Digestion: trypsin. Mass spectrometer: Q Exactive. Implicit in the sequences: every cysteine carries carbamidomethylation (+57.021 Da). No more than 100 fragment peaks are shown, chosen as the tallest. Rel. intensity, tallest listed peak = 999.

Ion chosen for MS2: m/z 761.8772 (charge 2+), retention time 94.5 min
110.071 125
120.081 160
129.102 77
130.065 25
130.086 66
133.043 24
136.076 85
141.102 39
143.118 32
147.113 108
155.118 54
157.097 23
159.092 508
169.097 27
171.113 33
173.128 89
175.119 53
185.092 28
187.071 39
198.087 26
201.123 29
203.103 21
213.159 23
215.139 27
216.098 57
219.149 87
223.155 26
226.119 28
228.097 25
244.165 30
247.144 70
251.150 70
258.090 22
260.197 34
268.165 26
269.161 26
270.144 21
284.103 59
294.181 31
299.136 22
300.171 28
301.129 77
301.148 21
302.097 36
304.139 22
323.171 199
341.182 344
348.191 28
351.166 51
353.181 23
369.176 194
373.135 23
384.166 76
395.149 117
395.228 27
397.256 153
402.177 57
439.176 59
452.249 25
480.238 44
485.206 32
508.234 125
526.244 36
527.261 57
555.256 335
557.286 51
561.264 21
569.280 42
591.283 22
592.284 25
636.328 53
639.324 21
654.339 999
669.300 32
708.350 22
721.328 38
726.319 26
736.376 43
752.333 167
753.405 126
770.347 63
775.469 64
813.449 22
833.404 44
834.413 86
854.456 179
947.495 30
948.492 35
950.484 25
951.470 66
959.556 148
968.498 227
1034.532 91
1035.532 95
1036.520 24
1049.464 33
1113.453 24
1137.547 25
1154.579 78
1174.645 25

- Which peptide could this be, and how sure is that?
  (pyro)-QGSIWNTVPCHLK - 99%

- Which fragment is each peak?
  147.113 (y1); 260.197 (y2); 397.256 (y3); 557.286 (y4); 654.339 (y5); 753.405 (y6); 854.456 (y7); 968.498 (y8); 1154.579 (y9); 369.176 (b4); 555.256 (b5); 669.300 (b6); 770.347 (b7); 129.102 (y1-H2O); 130.086 (y1-NH3); 736.376 (y6-NH3); 950.484 (y8-H2O); 951.470 (y8-NH3); 1137.547 (y9-NH3); 569.280 (y9-NH3++); 351.166 (b4-H2O); 752.333 (b7-H2O); 228.097 (a3); 341.182 (a4); 527.261 (a5); 173.128 (internal SI-CO); 198.087 (internal NT-H2O); 201.123 (internal SI); 216.098 (internal NT); 223.155 (internal HL-CO); 251.150 (internal HL); 258.090 (internal PC); 300.171 (internal IW); 301.129 (internal WN); 384.166 (internal WNT-H2O); 395.149 (internal PCH); 402.177 (internal WNT); 508.234 (internal PCHL); 110.071 (immonium H); 133.043 (immonium C(cam)); 159.092 (immonium W)

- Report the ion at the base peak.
  m/z 654.339 = y5; the last 5 residues (PCHLK), charge 1+.